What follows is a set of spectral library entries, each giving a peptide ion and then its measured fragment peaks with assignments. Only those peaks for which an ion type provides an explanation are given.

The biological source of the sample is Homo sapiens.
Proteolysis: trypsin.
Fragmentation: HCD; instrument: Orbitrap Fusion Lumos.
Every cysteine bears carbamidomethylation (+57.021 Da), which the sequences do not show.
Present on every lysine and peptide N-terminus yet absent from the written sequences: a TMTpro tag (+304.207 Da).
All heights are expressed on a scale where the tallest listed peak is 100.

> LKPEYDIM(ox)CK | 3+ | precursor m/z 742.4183
305.21,80.9 cleaved tag;
390.30,43.9 a1;
418.30,100.0 b1;
425.80,34.7 b2(2+);
451.32,94.6 y1;
505.19,25.7 int(PEYD);
538.85,22.6 b4(2+);
611.35,58.9 y2;
620.38,14.2 b5(2+);
677.90,80.6 b6(2+);
694.39,64.4 y3-CH4SO;
721.09,20.6 p-CH4SO(3+);
807.47,37.4 y4-CH4SO;
850.60,32.3 b2;
922.50,17.2 y5-CH4SO;
1085.56,22.4 y6-CH4SO;
1311.65,66.8 y8-CH4SO;
1354.78,27.4 b6;
1375.65,14.4 y8
Estimated confidence: high, 99%